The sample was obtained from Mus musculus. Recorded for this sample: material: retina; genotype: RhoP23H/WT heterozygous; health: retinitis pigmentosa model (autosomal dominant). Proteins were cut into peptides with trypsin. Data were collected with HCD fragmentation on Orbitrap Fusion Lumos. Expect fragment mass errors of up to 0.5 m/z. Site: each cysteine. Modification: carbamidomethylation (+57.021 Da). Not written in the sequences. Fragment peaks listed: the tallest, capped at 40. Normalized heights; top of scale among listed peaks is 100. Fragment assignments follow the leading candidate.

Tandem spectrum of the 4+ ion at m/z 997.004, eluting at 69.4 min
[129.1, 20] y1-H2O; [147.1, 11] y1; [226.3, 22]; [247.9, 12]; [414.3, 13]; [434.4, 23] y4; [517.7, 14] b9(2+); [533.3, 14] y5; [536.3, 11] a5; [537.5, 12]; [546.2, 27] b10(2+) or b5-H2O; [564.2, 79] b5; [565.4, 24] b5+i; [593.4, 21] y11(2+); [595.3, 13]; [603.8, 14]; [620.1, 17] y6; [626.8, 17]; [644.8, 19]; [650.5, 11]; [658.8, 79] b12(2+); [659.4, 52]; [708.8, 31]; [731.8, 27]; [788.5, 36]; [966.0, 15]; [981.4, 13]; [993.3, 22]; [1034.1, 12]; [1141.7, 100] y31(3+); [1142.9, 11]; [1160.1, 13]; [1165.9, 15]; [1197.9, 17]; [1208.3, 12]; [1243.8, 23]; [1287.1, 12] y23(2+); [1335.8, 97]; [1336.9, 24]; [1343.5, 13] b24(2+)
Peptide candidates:
- KVQHAPPEM[+15.9949]GPQPSAEASWQFFMSDKPLNLSVSLSK (prob. 90%)
Chemical formula: C178H274N46O54S2; Calculated mass: 3983.9550 Da; Cleavages seen: 10 of 35